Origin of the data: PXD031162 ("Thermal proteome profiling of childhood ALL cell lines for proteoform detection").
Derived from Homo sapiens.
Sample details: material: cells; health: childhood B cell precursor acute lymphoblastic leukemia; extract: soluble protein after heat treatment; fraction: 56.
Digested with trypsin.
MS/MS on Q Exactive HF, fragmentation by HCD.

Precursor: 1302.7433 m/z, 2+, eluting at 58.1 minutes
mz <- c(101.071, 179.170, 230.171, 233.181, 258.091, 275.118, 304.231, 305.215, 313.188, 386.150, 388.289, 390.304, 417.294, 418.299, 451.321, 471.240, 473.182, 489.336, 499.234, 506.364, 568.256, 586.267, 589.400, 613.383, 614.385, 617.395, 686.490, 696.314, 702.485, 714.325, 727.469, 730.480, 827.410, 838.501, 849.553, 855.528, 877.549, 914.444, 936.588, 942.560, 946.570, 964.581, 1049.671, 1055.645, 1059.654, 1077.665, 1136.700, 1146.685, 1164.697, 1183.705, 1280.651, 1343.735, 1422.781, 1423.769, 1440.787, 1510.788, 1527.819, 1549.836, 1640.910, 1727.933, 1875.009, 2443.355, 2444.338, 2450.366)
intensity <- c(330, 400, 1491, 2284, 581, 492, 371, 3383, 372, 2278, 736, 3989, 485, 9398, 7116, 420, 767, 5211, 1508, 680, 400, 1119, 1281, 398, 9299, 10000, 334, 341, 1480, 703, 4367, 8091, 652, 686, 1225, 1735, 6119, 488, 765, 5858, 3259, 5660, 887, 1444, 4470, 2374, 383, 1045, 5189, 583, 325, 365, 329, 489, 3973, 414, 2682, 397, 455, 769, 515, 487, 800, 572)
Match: (+304.21)-IAQLFSISPC(+57.02)QISQIYK(+304.21)
Confidence in the match: near certain
PTMs: a TMTpro tag on the N-terminus, carbamidomethylation on C10 and a TMTpro tag on K17 | Chemical formula: C107[13C]14H196N24[15N]4O32S | Mass error: +3.0 ppm | Precursor neutral mass: 2603.472 Da | Order not shown by the fragments: none
Labelled peaks:
- Q immonium, 101.071
- int(PC(+57.02)), 258.091
- whole tag, 305.215
- int(AQL), 313.188
- int(PC(+57.02)Q), 386.150
- a1, 390.304
- b1, 418.299
- y1, 451.321
- int(SPC(+57.02)Q), 473.182
- b2, 489.336
- int(PC(+57.02)QI), 499.234
- int(PC(+57.02)QIS), 586.267
- a3, 589.400
- y2, 614.385
- b3, 617.395
- a4, 702.485
- int(PC(+57.02)QISQ), 714.325
- y3, 727.469
- b4, 730.480
- y4-NH3, 838.501
- a5, 849.553
- y4, 855.528
- b5, 877.549
- a6, 936.588
- y5, 942.560
- b6-H2O, 946.570
- b6, 964.581
- a7, 1049.671
- y6, 1055.645
- b7-H2O, 1059.654
- b7, 1077.665
- a8, 1136.700
- b8-H2O, 1146.685
- b8, 1164.697
- y7, 1183.705
- y8, 1343.735
- y9-H2O, 1422.781
- y9-NH3, 1423.769
- y9, 1440.787
- y10-NH3, 1510.788
- y10, 1527.819
- b11, 1549.836
- y11, 1640.910
- y12, 1727.933
- y13, 1875.009